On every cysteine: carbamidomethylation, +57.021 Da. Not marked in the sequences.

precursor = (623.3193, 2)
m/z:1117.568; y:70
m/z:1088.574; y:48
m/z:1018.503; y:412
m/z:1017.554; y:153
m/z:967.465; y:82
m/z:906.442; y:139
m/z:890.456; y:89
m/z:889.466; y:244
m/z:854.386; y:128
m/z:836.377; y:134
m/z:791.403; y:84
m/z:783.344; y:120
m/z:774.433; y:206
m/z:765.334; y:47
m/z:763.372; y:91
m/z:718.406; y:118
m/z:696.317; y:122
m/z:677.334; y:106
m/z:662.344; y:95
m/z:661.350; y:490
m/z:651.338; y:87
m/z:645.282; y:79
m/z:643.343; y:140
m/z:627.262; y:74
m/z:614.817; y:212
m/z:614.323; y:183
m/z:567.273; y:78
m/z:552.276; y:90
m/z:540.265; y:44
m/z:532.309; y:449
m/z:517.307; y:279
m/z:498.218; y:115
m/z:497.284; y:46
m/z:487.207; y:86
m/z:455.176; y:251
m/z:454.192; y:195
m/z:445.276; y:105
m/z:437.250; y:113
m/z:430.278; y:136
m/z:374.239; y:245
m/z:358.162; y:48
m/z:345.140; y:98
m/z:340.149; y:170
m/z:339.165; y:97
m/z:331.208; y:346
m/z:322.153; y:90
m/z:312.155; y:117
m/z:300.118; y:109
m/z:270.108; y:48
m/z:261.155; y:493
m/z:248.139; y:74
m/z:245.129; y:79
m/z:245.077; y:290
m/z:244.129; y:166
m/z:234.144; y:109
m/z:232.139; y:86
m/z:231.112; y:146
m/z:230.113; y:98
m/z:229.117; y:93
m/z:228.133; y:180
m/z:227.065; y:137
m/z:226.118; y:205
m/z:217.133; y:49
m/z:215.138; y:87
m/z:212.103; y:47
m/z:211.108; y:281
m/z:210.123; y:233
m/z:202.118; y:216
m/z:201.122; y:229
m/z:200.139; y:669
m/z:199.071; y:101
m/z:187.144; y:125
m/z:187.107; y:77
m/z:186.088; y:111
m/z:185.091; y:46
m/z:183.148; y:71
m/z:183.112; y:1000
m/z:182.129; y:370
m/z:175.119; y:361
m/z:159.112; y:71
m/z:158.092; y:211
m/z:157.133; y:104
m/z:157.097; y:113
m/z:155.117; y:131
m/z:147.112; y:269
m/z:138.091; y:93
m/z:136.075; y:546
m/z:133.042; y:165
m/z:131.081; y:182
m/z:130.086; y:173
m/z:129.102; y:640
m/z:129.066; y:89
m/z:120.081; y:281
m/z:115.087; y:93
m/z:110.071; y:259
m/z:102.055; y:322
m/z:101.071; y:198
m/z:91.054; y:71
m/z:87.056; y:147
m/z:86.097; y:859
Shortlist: {"QVEDIESALNK": "99%"}
Modifications: none
Molecular formula: C52H88N14O21
Calculated mass: 1244.6248 Da
Mass error: -0.6 ppm
Explained intensity: 49%
Backbone bonds with an ion: 10 of 10
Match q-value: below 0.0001
Precursor neutral mass: 1244.624 Da
Peak annotations: 86.097 imm L/I, 87.056 imm N, 101.071 a1, 102.055 imm E, 129.102 y1-H2O, 130.086 y1-NH3, 147.112 y1, 200.139 a2, 201.122 internal VE-CO, 210.123 b2-H2O, 211.108 b2-NH3, 227.065 internal ED-H2O, 228.133 b2, 229.117 internal VE, 244.129 y2-NH3, 245.077 internal ED, 261.155 y2, 339.165 b3-H2O, 340.149 b3-NH3, 358.162 internal EDI, 374.239 y3, 445.276 y4, 454.192 b4-H2O, 455.176 b4-NH3, 532.309 y5, 567.273 b5-H2O, 643.343 y6-H2O, 661.350 y6, 696.317 b6-H2O, 774.433 y7, 783.344 b7-H2O, 854.386 b8-H2O, 889.466 y8, 967.465 b9-H2O, 1018.503 y9, 1117.568 y10

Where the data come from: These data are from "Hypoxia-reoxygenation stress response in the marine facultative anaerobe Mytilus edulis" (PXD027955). Taxonomy: Mytilus edulis. Recorded for this sample: material: digestive gland mitochondria; extract: phosphoprotein enrichment; treatment: normoxic control. Digested with trypsin. Instrument = Q Exactive.